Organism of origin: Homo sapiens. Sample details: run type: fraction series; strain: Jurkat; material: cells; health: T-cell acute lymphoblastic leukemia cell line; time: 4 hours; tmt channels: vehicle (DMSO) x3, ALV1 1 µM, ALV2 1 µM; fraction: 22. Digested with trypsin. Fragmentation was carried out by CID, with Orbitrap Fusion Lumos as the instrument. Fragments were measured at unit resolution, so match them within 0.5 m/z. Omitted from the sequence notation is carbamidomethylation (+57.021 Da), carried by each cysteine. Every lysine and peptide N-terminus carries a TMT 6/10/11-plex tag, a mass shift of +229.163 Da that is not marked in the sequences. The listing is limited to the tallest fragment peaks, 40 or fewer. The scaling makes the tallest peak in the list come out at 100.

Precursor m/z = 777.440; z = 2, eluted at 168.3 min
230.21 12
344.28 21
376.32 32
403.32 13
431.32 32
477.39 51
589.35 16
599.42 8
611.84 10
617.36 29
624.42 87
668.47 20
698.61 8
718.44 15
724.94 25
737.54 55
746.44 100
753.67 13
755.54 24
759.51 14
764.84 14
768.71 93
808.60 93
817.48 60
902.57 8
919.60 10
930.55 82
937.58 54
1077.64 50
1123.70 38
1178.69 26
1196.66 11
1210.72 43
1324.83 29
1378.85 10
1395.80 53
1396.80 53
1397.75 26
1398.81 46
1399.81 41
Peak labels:
* 376.32 = y1
* 477.39 = y2
* 624.42 = y3
* 737.54 = y4
* 808.60 = y5
* 937.58 = y6
* 1123.70 = y7
* 1210.72 = y8
* 344.28 = b1
* 431.32 = b2
* 617.36 = b3
* 746.44 = b4
* 817.48 = b5
* 930.55 = b6
* 1077.64 = b7
* 1178.69 = b8
* 919.60 = y6-H2O
* 599.42 = b3-H2O
* 403.32 = a2
* 589.35 = a3
* 718.44 = a4
* 902.57 = a6
* 768.71 = precursor-H2O 2+
ID: NSWEALFTK (99%)
Molecular formula: C67[13C]8H114N14[15N]2O19 | Share of listed intensity explained: 71% | Cleavages seen: 8 of 8 | Protein's organism: Homo sapiens